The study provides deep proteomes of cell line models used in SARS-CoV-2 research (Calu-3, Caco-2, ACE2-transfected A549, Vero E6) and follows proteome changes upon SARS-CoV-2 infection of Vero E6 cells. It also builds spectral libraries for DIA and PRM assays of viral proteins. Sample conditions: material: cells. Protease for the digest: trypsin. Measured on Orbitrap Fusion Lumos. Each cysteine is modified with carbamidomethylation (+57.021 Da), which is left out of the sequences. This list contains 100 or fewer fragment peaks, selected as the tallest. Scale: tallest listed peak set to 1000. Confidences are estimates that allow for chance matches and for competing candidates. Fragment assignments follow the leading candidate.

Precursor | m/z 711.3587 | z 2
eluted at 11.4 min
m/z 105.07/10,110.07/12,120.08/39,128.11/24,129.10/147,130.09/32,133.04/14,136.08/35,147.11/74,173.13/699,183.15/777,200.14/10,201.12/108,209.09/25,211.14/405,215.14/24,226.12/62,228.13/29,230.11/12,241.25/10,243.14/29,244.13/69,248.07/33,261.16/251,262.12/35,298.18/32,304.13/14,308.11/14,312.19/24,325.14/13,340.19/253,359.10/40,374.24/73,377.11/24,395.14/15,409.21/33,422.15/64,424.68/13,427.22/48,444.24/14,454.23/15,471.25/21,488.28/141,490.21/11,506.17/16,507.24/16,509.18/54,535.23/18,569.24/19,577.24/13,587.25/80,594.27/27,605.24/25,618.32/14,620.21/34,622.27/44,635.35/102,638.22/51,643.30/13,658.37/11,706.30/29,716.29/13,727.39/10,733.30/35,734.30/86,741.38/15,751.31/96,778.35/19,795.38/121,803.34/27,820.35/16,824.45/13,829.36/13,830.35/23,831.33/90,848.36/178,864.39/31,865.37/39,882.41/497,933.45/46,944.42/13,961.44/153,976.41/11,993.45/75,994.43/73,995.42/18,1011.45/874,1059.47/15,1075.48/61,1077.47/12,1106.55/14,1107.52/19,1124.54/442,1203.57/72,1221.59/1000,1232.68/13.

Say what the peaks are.
Imm-F: 120.08
y1-H2O: 129.10
y1-NH3: 130.09
Imm-C(cam): 133.04
y1: 147.11
a2: 173.13
int IP-CO: 183.15
int NI-CO: 200.14
b2: 201.12
int IP: 211.14
int NI: 228.13
y2-NH3: 244.13
int SC: 248.07
y2: 261.16
int FN: 262.12
b3: 298.18
int CF: 308.11
int PLE: 340.19
int ESC-H2O: 359.10
y3: 374.24
int ESC: 377.11
int SCF: 395.14
int CFN: 422.15
int PLES: 427.22
y4-NH3: 471.25
y4: 488.28
int SCFN: 509.18
int CFNI: 535.23
int PLESC: 587.25
y5-NH3: 618.32
y5: 635.35
y6-NH3: 778.35
y6: 795.38
y7: 882.41
y8-H2O: 993.45
y8-NH3: 994.43
y8: 1011.45
y9-NH3: 1107.52
y9: 1124.54
y10-H2O: 1203.57
y10: 1221.59

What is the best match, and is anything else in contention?
SIPLESCFNINK (0.99)

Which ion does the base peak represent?
The signal at m/z 1221.59 is annotated y10: the last 10 residues (PLESCFNINK), charge 1+.